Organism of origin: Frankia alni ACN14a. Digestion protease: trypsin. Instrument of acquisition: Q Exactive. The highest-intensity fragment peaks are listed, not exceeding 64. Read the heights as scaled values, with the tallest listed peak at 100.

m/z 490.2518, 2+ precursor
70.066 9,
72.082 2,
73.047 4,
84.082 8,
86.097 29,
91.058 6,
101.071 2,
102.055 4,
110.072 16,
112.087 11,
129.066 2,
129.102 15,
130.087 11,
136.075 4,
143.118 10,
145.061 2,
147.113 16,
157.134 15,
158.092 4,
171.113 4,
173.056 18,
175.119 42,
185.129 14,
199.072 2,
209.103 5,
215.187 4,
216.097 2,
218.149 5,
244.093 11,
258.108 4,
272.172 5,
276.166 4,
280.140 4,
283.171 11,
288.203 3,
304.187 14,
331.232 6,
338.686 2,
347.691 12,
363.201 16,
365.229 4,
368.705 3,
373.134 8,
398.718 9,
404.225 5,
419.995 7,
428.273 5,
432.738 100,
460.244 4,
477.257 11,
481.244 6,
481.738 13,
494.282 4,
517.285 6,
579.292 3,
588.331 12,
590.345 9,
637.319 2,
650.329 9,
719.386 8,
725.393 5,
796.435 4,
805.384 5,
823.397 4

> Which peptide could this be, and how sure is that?
1. DGAEIYRR - 99%

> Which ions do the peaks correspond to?
y7++: 432.738
y1: 175.119
Imm-L/I: 86.097
b2: 173.056
y4++: 304.187
p-NH3++: 481.738
y3-NH3: 477.257
Imm-R-NH3: 112.087
b3: 244.093
y4-NH3: 590.345
b4: 373.134
y5-NH3: 719.386
p-H2O++: 481.244
b7: 805.384
y6++: 404.225
internal-GAE: 258.108
Imm-Y: 136.075
Imm-E: 102.055
y3: 494.282
y1-NH3: 158.092
y5++: 368.705
internal-GA: 129.066
a3: 216.097
a2: 145.061
internal-GA-CO: 101.071
Further peaks fit a co-eluting peptide: IAAHAADLAK, 2+, precursor 490.78. Ions: y1 147.113, b2 185.129, y2 218.149, y3 331.232, y6 588.331, b7 650.329, y7 725.393, y8 796.435